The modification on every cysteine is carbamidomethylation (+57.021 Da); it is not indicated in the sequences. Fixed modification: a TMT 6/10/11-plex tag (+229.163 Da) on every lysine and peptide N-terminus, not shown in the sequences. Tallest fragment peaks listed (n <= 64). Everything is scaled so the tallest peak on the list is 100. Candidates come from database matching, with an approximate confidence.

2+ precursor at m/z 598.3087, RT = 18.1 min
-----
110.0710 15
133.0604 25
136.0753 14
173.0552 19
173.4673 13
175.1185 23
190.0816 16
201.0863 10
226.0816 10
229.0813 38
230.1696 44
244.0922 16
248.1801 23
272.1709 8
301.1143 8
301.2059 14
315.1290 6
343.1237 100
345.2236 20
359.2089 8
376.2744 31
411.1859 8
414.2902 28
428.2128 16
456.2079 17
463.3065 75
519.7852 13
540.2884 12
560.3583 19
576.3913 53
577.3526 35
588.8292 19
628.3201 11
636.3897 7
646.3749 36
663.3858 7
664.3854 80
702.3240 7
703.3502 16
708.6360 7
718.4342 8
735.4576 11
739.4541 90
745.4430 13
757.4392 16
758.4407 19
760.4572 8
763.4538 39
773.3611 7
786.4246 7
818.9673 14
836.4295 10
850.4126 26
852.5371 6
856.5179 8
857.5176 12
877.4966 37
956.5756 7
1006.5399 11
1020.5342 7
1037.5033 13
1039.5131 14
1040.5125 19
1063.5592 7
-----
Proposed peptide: AIYSVNEGN - 99%
Modifications: only the fixed ones
Intensity explained: 33%
Backbone bonds with an ion: 8 of 8
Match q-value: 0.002
Species: Chaetomium thermophilum
Measured neutral mass: 1194.603 Da
Specificity: one end was not made by the enzyme
Marked peaks:
133.0604 y1 +N
190.0816 y2 +G
301.2059 b1 +A
414.2902 b2 +I
577.3526 b3 +Y
664.3854 b4 +S
763.4538 b5 +V
877.4966 b6 +N
1006.5399 b7 +E
1063.5592 b8 +G
173.0552 y2-NH3
301.1143 y3-H2O
646.3749 b4-H2O
745.4430 b5-H2O
636.3897 a4
735.4576 a5
136.0753 imm Y
230.1696 cleaved tag

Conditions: Origin (species): Thermochaetoides thermophila. The proteins had been digested by trypsin. Note that the data were acquired on Q Exactive Plus with HCD fragmentation.